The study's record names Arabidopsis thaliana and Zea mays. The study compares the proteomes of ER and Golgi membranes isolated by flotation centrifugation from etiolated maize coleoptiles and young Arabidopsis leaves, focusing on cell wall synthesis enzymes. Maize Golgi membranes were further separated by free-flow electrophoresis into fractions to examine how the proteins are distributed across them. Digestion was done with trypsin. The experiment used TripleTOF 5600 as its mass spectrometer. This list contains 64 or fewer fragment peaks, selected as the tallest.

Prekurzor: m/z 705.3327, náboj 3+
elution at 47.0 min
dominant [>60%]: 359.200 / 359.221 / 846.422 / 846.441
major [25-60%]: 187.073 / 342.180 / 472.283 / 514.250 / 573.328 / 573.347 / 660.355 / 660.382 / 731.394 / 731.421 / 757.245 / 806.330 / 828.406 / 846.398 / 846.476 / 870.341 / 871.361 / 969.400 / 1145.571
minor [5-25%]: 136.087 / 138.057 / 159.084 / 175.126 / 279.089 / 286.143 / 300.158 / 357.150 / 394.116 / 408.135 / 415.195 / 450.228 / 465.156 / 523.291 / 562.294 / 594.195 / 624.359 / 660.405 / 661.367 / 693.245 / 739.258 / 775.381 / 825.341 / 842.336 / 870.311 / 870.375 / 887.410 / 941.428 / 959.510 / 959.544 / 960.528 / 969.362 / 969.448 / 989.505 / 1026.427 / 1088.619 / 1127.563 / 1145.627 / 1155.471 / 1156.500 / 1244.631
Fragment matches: 187.073 int GE, 300.158 int GEI, 342.180 y3-NH3, 359.200 y3, 408.135 int DEY, 415.195 y8-NH3++, 465.156 b4, 472.283 y4, 573.328 y5, 594.195 b5, 660.355 y6, 661.367 y6 13C, 693.245 b6-CH4SO, 731.394 y7, 739.258 b6-H2O, 757.245 b6, 806.330 b7-CH4SO, 828.406 y8-H2O, 842.336 a7, 846.422 y8, 870.341 b7, 959.510 y9, 969.400 b8, 1026.427 b9, 1127.563 y11-H2O, 1145.571 y11, 1155.471 b10, 1244.631 y12
Peptide call: AMM[Oxidation]DEYLVGEIDASTIPSR
P(correct): 65%
Competing matches: AM[Oxidation]MDEYLVGEIDASTIPSR [35%]
Too few site-determining ions to place the modification firmly.
From protein: Cytochrome b5 (LOC100381910, B6T7Z2); Location: 67-85